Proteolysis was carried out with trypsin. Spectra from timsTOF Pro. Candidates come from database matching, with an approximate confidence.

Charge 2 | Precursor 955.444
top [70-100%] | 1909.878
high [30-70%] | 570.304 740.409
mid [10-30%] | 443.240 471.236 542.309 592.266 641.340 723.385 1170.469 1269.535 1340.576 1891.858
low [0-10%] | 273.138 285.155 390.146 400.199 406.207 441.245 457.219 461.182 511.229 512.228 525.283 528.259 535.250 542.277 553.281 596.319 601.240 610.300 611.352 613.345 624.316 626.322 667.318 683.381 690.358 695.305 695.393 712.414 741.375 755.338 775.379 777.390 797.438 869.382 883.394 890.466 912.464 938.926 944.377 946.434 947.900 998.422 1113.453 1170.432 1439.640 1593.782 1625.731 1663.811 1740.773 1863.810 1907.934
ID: GINWVAVGDENYGEGSSR
Certainty: 99%
Modifications: none | Backbone bonds with an ion: 12 of 17 | Neutral mass: 1908.873 Da | Residues the ladder does not order: G1-N3, G15-R18
Identified fragments: 285.16 -> b3; 400.20 -> internal-NWV; 406.21 -> y4; 443.24 -> a4; 471.24 -> b4; 535.25 -> y5; 542.31 -> a5; 553.28 -> b5-17; 570.30 -> b5; 592.27 -> y6; 613.35 -> a6; 624.32 -> b6-17; 641.34 -> b6; 712.41 -> a7; 723.39 -> b7-17; 740.41 -> b7; 755.34 -> y7; 797.44 -> b8; 869.38 -> y8; 912.46 -> b9; 946.43 -> precursor-18^2; 998.42 -> y9; 1113.45 -> y10; 1170.47 -> y11; 1269.54 -> y12; 1340.58 -> y13; 1439.64 -> y14; 1625.73 -> y15; 1909.88 -> precursor